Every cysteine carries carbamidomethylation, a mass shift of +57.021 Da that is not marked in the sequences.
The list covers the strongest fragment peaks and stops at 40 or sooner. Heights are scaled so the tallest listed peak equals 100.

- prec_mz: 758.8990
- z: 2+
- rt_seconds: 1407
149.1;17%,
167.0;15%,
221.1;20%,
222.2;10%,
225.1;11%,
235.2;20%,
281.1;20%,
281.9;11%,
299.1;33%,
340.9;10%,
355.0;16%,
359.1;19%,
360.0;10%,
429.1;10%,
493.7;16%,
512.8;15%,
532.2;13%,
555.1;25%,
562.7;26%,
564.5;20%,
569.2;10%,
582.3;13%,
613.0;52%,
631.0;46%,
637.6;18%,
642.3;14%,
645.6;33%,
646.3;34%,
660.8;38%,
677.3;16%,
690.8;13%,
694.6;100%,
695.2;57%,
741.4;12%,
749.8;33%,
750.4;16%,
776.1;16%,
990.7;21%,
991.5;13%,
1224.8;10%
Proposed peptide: YEPHSDKKFPLR [near certain, 99%]
Modifications: none; Elemental formula: C70H105N19O19; Theoretical neutral mass: 1515.7834 Da; Error: +0.0 ppm; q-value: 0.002; Protein's organism: Fusarium oxysporum
Matched peaks:
532.2: y4
990.7: y8
564.5: y9++
1224.8: y10
613.0: y10++
677.3: y11++
642.3: y5-H2O
749.8: precursor-H2O++
991.5: y8 iso1

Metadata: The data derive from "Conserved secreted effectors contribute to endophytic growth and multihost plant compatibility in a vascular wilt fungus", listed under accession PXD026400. Sample from Fusarium oxysporum f. sp. lycopersici 4287. Sample conditions: strain: 4287; extract: secreted proteins, 3 kDa cutoff concentrate, in-gel trypsin digest. Cleaved with trypsin. Instrument of acquisition: LTQ Orbitrap Elite. Low-resolution MS/MS; allow 0.5 m/z on fragment masses.